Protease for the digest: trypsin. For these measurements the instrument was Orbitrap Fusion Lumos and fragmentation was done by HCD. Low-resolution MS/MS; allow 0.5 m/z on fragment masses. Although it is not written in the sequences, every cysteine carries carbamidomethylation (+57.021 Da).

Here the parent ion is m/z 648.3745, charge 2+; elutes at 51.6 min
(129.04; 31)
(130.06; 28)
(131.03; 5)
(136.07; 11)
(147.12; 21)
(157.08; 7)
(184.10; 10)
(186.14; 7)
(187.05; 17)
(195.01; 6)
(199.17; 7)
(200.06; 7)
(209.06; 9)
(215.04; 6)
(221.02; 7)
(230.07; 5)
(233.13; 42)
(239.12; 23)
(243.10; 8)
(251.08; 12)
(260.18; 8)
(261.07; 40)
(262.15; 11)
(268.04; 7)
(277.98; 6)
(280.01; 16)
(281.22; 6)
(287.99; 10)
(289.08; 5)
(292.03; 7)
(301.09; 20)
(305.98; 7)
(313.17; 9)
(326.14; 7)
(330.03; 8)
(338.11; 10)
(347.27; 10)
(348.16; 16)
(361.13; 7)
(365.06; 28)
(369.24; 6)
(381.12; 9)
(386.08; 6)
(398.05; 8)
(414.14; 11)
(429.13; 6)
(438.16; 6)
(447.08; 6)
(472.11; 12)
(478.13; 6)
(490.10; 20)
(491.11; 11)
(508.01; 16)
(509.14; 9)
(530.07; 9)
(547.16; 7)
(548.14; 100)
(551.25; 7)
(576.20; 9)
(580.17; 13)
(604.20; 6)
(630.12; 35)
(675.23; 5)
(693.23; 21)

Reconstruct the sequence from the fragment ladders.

The 2+ precursor ion, m/z 648.3745, has neutral mass 1294.734 Da.

y ions read from the C-terminal end; the starting point is water plus a proton (19.018):
y1 147.12: +128.10 = K/Q
y2 260.18: +113.06 = L/I
y3 361.13: +100.95 = T
y4 490.10: +128.97 = E
Subtract the last y ion from the whole peptide (MH+): 805.64 = residues not identified by this step

b-ion ladder, read starting at the N-terminus, from a single proton (1.007):
b 280.01: +279.00 = residues not identified by this step
b 381.12: +101.11 = T
b 509.14: +128.02 = K/Q
b 580.17: +71.03 = A
b 693.23: +113.06 = L/I

Between the cleavages of b 693.23 and y 490.10, by the precursor mass: 113.42 = L/I

What the steps support is [279.00]T(K/Q)ALLETL(K/Q); they leave the rest open. Any L could be I.

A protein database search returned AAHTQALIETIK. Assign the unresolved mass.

279.00 = AAH (calculated 279.133)
The whole peptide comes to 1294.725 Da, against 1294.734 measured.

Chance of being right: 0.99
Peak labels: 147.12 = y1 | 260.18 = y2 | 361.13 = y3 | 490.10 = y4 | 280.01 = b3 | 381.12 = b4 | 509.14 = b5 | 580.17 = b6 | 693.23 = b7 | 347.27 = b7²⁺ | 129.04 = y1-H2O | 243.10 = y2-NH3 | 675.23 = b7-H2O